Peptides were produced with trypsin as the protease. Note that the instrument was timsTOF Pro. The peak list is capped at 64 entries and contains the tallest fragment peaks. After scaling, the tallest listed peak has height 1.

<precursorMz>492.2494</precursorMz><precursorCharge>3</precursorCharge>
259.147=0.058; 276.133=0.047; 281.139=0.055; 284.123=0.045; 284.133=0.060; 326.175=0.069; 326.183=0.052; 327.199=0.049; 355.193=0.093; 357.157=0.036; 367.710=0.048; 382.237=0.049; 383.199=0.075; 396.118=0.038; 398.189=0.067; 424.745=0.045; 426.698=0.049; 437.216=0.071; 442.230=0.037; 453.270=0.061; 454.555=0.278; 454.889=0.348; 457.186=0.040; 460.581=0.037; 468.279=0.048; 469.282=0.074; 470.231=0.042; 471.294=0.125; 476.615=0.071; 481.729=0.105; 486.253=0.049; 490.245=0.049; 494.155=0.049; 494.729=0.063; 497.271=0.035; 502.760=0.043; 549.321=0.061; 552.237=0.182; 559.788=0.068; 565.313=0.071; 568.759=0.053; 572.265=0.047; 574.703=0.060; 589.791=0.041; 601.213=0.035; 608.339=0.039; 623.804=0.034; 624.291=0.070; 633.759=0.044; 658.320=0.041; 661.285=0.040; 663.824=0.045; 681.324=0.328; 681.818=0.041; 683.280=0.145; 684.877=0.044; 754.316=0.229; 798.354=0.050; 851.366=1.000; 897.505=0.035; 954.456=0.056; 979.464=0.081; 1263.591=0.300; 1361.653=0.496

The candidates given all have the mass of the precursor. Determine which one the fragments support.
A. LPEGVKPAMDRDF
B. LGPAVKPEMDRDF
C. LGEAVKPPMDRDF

A. Ion types: b and y; matched: 9 for A, 5 for B and 5 for C.

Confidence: 99%
Peaks accounted for: 284.123 int PEG; 437.216 y3; 454.555 y12+++; 454.889 y12+++ isotope; 481.729 y8-NH3++; 486.253 p-H2O+++; 490.245 y8++; 552.237 y4; 608.339 int PEGVKP; 623.804 y11-H2O++; 624.291 y11-NH3++; 681.324 y12++; 683.280 y5; 754.316 y6; 851.366 y7; 979.464 y8; 1361.653 y12